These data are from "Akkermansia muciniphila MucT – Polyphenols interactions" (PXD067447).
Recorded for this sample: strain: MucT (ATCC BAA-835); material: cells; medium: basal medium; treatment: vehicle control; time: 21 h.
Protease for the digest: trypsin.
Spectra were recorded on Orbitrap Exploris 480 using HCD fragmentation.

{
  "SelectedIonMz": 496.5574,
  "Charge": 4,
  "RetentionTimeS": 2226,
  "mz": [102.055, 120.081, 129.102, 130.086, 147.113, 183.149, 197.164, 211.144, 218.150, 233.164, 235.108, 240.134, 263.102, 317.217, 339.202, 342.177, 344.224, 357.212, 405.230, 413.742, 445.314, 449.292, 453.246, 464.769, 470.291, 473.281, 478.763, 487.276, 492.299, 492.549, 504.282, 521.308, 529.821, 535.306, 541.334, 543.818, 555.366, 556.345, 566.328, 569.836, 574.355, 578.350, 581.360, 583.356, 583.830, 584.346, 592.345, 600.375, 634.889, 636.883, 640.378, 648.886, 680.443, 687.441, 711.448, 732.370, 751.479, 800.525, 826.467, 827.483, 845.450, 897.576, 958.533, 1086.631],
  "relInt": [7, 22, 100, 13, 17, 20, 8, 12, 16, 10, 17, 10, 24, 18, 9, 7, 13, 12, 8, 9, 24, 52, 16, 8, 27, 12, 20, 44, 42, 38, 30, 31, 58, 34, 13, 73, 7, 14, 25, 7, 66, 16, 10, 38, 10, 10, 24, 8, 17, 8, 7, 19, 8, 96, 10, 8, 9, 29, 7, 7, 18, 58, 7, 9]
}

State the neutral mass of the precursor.
The value is 1982.200 Da, the product of (m/z − 1.00728) and 4.

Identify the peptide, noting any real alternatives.
KINNLKDFLPLLEKVAK, secure, 99%

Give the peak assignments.
129.102: y1-H2O, 687.441: y6, 543.818: b9++, 574.355: y5, 897.576: y8, 449.292: y8++, 487.276: b8++, 492.299: parent-NH3++++, 583.356: b5, 492.549: parent-NH3++++ isotope, 535.306: b9-NH3++, 504.282: internal LKDF, 800.525: y7, 566.328: b5-NH3, 263.102: internal DF, 445.314: y4, 592.345: b10++, 120.081: imm. F, 183.149: internal LP-CO, 478.763: b8-NH3++, 648.886: b11++, 317.217: y3, 147.113: y1, 235.108: internal DF-CO, 218.150: y2, 453.246: b4-NH3, 344.224: y6++, 130.086: y1-NH3, 357.212: internal LKD, 211.144: internal LP, 711.448: b6, 583.830: b10-NH3++, 1086.631: b9, 413.742: b7++, 339.202: b3-NH3, 636.883: y11++, 405.230: b7-NH3++, 640.378: b11-NH3++, 342.177: internal INN, 102.055: imm. E

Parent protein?
Chaperonin GroEL (groEL, B2UKV8), residues 225 to 241.

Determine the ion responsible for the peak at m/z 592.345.
m/z 592.345 represents b10++, namely the first 10 residues (KINNLKDFLP), charge 2+.